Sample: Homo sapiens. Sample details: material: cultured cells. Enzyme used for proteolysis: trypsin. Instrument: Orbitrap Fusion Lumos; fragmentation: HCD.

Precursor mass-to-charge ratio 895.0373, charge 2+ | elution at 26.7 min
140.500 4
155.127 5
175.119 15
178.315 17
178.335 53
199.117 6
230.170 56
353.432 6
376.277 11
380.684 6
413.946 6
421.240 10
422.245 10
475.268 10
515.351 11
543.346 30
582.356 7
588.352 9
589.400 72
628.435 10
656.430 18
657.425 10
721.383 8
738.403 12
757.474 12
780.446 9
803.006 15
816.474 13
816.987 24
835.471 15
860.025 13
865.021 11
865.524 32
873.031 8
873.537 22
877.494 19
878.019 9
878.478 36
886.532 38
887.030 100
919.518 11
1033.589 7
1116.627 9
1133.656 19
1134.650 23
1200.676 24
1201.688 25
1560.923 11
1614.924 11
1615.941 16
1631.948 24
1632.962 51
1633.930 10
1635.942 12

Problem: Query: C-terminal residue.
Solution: R, arginine.

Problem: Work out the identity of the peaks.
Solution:
175.119: y1
230.170: intact tag
515.351: a3
543.346: b3
589.400: y3
628.435: a4
656.430: b4
757.474: b5
886.532: prec-NH3²⁺
919.518: y6
1116.627: y8-NH3
1133.656: y8
1134.650: y8 13C
1200.676: b9
1201.688: b9 13C

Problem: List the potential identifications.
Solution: ANK(tmt)ITITNDK(tmt)GR [almost certain]

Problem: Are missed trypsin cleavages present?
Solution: 2 missed: after K3 and K10.

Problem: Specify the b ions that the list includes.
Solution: b3, b4, b5 and b9.

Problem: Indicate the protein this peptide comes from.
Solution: Heat shock 70 kDa protein 1A (HSPA1A, P0DMV8), residues 498 to 509; number of other genes with the same peptide: 1.

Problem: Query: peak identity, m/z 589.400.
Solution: m/z 589.400, ion y3, the last 3 residues (KGR), charge 1+.